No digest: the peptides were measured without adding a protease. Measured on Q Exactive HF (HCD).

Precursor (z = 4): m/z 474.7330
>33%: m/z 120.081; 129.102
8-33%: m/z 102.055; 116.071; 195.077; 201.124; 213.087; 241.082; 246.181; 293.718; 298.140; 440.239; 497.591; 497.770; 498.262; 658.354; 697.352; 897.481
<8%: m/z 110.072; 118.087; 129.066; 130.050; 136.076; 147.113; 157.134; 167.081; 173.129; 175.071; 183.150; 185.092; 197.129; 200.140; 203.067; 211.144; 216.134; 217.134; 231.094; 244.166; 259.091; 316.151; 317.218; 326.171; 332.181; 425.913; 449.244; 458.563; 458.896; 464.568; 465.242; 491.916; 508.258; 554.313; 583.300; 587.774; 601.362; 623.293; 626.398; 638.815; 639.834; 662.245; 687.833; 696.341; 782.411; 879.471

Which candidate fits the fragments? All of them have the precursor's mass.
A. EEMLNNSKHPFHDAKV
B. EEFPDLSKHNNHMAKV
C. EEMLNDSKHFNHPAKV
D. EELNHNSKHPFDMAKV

Choice B (EEFPDLSKHNNHMAKV). b and y ion matches: 7 for A, 9 for B, 6 for C and 4 for D.

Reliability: 0.99
Peak assignments: a1 (102.055), imm(H) (110.072), y1 (118.087), imm(F) (120.081), a2 (231.094), b2-H2O (241.082), y2 (246.181), b2 (259.091), internal DLS-H2O (298.140), internal DLS (316.151), y3 (317.218), internal PDL (326.171), y12+++ (465.242), y13+++ (497.591), y10++ (583.300), y11++ (639.834), y12++ (697.352)